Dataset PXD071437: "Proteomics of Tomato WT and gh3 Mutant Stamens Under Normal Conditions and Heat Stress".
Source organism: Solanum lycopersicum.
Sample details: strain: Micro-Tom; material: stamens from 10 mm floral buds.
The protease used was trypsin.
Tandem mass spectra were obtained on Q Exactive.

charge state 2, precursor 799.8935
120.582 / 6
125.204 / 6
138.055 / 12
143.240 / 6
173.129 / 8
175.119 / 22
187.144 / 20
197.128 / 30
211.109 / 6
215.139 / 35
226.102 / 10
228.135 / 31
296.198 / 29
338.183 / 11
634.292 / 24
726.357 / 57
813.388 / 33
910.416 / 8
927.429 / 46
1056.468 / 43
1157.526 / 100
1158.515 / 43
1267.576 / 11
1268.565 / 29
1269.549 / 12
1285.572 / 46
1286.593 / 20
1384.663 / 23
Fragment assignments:
1157.526  y9
726.357  y5
927.429  y7
1285.572  y10
1056.468  y8
215.139  b2
813.388  y6
228.135  int VQ
197.128  b2-H2O
1268.565  y10-NH3
296.198  b3-H2O
634.292  y10-H2O^2+
1384.663  y11
175.119  y1
187.144  a2
338.183  y2
1267.576  y10-H2O
910.416  y7-NH3
Putative peptide: LTVQTENSPYQYR
How sure: very strong
Modified residues: none
Chemical formula: C70H107N19O24
Precursor mass error: -0.7 ppm
Matched intensity: 82%
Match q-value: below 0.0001
Source protein: Mitochondrial adenine nucleotide transporter ADNT1 (LOC101261753, A0A3Q7IBX6)
Species: Solanum lycopersicum
Precursor neutral mass: 1597.772 Da
Order not shown by the fragments: L1-T2, P9-Q11